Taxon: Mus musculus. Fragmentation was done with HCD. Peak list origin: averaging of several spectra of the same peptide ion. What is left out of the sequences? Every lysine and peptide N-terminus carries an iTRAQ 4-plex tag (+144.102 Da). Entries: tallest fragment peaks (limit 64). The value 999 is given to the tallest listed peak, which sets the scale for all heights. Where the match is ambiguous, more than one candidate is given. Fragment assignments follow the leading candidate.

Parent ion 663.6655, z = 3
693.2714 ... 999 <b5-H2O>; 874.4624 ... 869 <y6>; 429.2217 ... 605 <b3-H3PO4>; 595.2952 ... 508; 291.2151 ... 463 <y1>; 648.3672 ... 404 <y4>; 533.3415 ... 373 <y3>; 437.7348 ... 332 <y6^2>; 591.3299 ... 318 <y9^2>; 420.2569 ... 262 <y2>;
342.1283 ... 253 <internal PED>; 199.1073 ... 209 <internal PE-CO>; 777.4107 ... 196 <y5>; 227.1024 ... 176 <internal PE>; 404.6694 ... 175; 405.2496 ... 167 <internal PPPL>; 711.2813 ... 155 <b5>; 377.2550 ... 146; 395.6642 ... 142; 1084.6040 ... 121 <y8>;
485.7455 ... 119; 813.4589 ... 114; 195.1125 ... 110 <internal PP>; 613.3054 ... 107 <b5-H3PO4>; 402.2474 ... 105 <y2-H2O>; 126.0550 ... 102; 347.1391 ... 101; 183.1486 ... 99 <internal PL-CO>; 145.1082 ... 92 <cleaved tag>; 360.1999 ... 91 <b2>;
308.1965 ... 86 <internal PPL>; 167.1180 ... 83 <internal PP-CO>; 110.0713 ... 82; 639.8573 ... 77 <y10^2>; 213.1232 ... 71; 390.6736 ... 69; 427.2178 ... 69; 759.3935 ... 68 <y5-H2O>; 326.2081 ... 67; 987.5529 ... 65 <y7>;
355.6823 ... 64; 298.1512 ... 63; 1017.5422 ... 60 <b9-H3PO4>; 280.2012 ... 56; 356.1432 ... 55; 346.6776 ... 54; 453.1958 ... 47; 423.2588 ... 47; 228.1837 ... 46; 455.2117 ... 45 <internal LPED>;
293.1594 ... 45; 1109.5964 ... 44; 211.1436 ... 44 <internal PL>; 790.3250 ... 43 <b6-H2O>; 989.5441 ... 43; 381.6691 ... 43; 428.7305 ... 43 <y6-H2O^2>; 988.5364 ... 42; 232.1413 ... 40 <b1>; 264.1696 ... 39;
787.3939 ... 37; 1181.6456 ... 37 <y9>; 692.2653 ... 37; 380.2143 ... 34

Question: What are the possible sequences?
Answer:
  SQS(+79.97)PSPPPLPEDLEK	confident

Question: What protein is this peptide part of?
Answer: Apoptotic chromatin condensation inducer in the nucleus (Acin1, Q9JIX8), residues 387 to 401.

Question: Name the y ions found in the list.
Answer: y1, y2, y3, y4, y5, y6, y7, y8, y9 and y10.